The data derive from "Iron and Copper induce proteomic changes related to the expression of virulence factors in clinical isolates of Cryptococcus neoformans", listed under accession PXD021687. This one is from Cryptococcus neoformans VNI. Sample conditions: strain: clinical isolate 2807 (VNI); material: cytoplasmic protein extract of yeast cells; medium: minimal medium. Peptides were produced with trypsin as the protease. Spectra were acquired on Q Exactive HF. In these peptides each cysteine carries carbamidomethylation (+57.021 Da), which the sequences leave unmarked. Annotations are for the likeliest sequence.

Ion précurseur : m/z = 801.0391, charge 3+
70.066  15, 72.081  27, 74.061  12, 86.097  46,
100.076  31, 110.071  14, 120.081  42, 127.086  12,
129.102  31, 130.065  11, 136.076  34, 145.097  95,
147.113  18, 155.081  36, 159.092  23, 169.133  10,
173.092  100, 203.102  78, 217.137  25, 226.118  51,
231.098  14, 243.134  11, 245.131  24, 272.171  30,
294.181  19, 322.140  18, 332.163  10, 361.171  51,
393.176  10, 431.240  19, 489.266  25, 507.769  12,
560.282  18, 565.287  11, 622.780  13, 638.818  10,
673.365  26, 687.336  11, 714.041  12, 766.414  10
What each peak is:
173.092	b2
145.097	a2
226.118	b3-H2O
86.097	Imm-L/I
120.081	Imm-F
155.081	b2-H2O
129.102	y1-H2O
673.365	y5
431.240	y3
294.181	y2
147.113	y1
560.282	y4
110.071	Imm-H
74.061	y1(2+)
507.769	y8(2+)
243.134	internal LE
565.287	y9(2+)
638.818	y10(2+)
Best hit: ATAGDTHLGGEDFDNNLLEHFK
P(correct): 90%
Molecular formula: C104H153N29O37 | Theoretical neutral mass: 2400.0982 Da | Mass error: -1.1 ppm | Matched intensity: 54% | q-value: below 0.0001 | Protein's organism: Cryptococcus neoformans | Observed mass: 2400.095 Da | Order not fixed by the main ion series: A1-T2, A3-D12, N15-L17